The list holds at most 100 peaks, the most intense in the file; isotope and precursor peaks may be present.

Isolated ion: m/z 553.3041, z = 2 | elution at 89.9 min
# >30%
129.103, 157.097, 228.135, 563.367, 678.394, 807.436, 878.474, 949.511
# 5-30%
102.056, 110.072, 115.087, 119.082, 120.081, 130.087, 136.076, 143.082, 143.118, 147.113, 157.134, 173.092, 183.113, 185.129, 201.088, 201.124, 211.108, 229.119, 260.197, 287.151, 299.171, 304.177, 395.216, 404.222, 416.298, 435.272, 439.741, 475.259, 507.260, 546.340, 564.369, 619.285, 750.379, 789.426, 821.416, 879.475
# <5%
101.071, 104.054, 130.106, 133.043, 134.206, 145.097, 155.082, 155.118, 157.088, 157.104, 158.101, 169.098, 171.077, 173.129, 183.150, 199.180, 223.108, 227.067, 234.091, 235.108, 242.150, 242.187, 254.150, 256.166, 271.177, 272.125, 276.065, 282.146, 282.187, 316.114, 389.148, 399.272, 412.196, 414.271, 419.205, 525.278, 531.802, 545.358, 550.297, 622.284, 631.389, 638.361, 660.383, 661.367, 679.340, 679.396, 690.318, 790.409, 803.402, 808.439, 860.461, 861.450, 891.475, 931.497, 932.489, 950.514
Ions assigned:
ion	m/z
y1	147.113
y2	260.197
y3	416.298
y4	563.367
y4 2+	282.187
y5	678.394
y6	807.436
y6 2+	404.222
y7	878.474
y7 2+	439.741
y8	949.511
y8 2+	475.259
b1	157.097
b2	228.135
b3	299.171
y1-NH3	130.087
y2-H2O	242.187
y3-NH3	399.272
y4-H2O	545.358
y4-NH3	546.340
y5-H2O	660.383
y5-NH3	661.367
y6-H2O	789.426
y6-NH3	790.409
y6-H2O 2+	395.216
y7-H2O	860.461
y7-NH3	861.450
y8-H2O	931.497
y8-NH3	932.489
a1	129.103
a3	271.177
int(AA-CO)	115.087
int(AA)	143.082
int(AE-CO)	173.092
int(AE)	201.088
int(AAE)	272.125
int(FR)	304.177
int(AED)	316.114
int(DFR)	419.205
imm(E)	102.056
imm(F)	120.081
a1 13C	130.106
b1 13C	158.101
y4 13C	564.369
y5 13C	679.396
y6 13C	808.439
y7 13C	879.475
y8 13C	950.514
Ranked matches:
1. [+43.0058]-LAAEDFRLK (85%)
PTMs: carbamylation on the N-terminus; Formula: C49H80N14O15; Calculated mass: 1104.5928 Da; Error: +0.8 ppm; Explained intensity: 74%; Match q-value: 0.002; Species: Mus musculus; Measured neutral mass: 1104.594 Da; Order not shown by the fragments: none

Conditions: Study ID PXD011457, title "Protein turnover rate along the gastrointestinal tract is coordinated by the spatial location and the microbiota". Derived from Mus musculus. The sample: fraction: SAX fraction pH 11. Digestion was done with trypsin. How were the ions fragmented? By HCD.